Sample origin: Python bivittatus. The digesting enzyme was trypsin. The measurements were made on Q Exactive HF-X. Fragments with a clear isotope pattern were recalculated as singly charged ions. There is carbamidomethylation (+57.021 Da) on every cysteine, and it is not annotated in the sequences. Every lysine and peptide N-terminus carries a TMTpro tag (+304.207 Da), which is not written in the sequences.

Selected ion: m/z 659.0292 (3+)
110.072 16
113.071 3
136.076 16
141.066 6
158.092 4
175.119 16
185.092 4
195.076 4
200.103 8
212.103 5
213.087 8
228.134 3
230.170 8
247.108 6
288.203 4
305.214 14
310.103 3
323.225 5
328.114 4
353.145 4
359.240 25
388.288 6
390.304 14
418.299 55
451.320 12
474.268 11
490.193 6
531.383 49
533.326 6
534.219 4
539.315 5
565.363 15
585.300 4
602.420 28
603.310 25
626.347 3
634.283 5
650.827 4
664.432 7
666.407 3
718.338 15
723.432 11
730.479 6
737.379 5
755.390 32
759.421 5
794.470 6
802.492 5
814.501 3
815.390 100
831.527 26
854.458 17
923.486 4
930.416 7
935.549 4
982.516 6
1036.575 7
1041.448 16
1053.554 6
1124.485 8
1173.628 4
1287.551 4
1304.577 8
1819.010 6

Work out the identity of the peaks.
451.32 (y1 +K), 565.36 (y2 +N), 666.41 (y3 +T), 723.43 (y4 +G), 794.47 (y5 +A), 539.32 (b2 +YA), 626.35 (b3 +S), 755.39 (b4 +E), 854.46 (b5 +V), 982.52 (b6 +Q), 1053.55 (b7 +A), 737.38 (b4-H2O), 136.08 (Imm-Y), 305.21 (intact tag)

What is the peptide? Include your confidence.
YASEVQAQAGTNK [near certain]

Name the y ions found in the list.
y1, y2, y3, y4 and y5.

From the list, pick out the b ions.
b2, b3, b4, b5, b6 and b7.

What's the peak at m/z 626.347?
The ion b3 gives the peak at m/z 626.347; it corresponds to the first 3 residues (YAS), charge 1+.

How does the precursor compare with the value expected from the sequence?
The deviation from the calculated m/z of 659.0295 is -0.5 ppm.